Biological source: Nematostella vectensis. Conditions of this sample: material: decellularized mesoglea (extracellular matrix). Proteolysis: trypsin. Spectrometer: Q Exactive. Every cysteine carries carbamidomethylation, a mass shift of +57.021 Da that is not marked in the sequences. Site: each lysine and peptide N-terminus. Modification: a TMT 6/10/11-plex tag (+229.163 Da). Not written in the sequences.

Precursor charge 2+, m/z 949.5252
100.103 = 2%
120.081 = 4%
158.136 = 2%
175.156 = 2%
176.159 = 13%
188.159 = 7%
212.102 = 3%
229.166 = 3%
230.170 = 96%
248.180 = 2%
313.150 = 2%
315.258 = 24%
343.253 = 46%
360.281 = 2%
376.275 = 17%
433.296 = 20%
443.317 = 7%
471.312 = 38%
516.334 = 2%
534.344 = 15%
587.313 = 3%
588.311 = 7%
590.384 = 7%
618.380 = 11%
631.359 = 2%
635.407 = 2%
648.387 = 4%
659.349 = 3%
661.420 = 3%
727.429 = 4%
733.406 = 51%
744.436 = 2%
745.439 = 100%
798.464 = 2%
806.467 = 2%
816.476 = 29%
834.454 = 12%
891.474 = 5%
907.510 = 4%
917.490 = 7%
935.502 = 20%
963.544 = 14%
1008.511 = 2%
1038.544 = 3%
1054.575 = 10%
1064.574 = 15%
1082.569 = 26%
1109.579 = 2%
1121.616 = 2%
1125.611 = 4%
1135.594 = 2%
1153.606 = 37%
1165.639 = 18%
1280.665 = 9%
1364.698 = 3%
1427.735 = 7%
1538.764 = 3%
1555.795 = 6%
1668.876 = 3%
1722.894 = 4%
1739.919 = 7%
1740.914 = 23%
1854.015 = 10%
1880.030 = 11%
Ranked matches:
- LQFDTTFAPNTGK	99%
Chemical formula: C81[13C]8H138N18[15N]2O25
Calculated monoisotopic mass: 1897.0351 Da
Mass error: +0.4 ppm
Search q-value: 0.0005
Source protein: Voltage-dependent anion-selective channel protein 2 (NEMVEDRAFT_v1g194326, A7SWS9)
Species: Nematostella vectensis
Neutral mass: 1897.036 Da
Explained peaks: [(745.44, "y5"), (230.17, "cleaved tag"), (733.41, "b4"), (343.25, "b1"), (471.31, "b2"), (1153.61, "b8"), (816.48, "y6"), (1082.57, "b7"), (315.26, "a1"), (935.50, "b6"), (433.30, "y2"), (1165.64, "y9"), (376.28, "y1"), (534.34, "y3"), (963.54, "y7"), (834.45, "b5"), (618.38, "b3"), (1054.58, "a7"), (1280.67, "y10"), (1427.74, "y11"), (917.49, "b6-18"), (443.32, "a2"), (590.38, "a3"), (1555.80, "y12"), (907.51, "a6"), (648.39, "y4"), (1125.61, "a8"), (120.08, "imm(F)"), (727.43, "y5-18"), (1364.70, "b10"), (212.10, "internal-PN"), (1538.76, "y12-17"), (1135.59, "b8-18"), (631.36, "y4-17"), (313.15, "internal-PNT"), (798.46, "y6-18"), (516.33, "y3-18")]